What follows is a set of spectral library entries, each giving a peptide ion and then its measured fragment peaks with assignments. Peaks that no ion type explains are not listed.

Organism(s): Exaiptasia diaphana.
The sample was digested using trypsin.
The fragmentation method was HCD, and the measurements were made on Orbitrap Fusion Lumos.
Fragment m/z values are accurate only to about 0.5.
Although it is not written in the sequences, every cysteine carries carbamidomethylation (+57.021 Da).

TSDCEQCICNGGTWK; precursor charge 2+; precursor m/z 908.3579
[
129.1,124 <y1-H2O>
147.2,209 <y1>
159.1,196 <imm. W>
161.1,133 <a2>
171.1,91 <b2-H2O>
189.1,155 <b2>
276.1,217 <a3>
286.2,232 <b3-H2O>
304.2,173 <b3>
333.2,292 <y2>
434.3,214 <y3>
436.2,80 <a4>
446.1,69 <b4-H2O>
464.2,108 <b4>
473.3,102 <y4-H2O>
491.3,203 <y4>
530.4,97 <y5-H2O>
548.4,440 <y5>
549.4,174 <y5+i>
575.2,120 <b5-H2O>
593.2,120 <b5>
645.4,112 <y6-NH3>
662.4,414 <y6>
663.5,156 <y6+i>
693.3,72 <a6>
703.4,74 <b6-H2O>
721.4,112 <b6>
804.4,102 <y7-H2O>
805.4,246 <y7-NH3 or y13-H2O^2>
822.4,999 <y7>
823.4,450 <y7+i>
935.5,490 <y8>
936.5,278 <y8+i>
1077.5,90 <y9-H2O>
1078.5,147 <y9-NH3>
1079.6,76 <y9-NH3+i>
1095.6,666 <y9>
1096.5,415 <y9+i>
1206.6,288 <y10-NH3>
1207.5,198 <y10-NH3+i>
1223.6,269 <y10>
1224.6,174 <y10+i>
1352.7,114 <y11>
1353.7,86 <y11+i>
]
Match confidence: 0.99

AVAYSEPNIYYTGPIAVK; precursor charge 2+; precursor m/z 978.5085
[
129.1,204 <y1-H2O>
136.1,419 <imm. Y>
143.2,316 <a2>
147.1,135 <y1>
171.1,569 <b2>
242.2,638 <b3>
246.3,100 <y2>
317.3,194 <y3>
377.3,154 <a4>
405.3,109 <b4>
527.4,271 <y5>
528.4,92 <y5+i>
584.5,463 <y6>
585.4,223 <y6+i>
603.4,131 <b6-H2O>
621.3,76 <b6>
668.5,169 <y12^2 or y7-NH3>
685.4,506 <y7>
686.4,192 <y7+i>
848.6,527 <y8>
849.5,240 <y8+i>
1011.6,614 <y9>
1012.6,366 <y9+i>
1090.6,101 <b10-H2O>
1124.7,141 <y10>
1125.7,109 <y10+i>
1238.8,138 <y11>
1335.8,999 <y12>
1336.8,775 <y12+i>
1551.9,109 <y14>
1552.9,109 <y14+i>
]
Match confidence: 0.99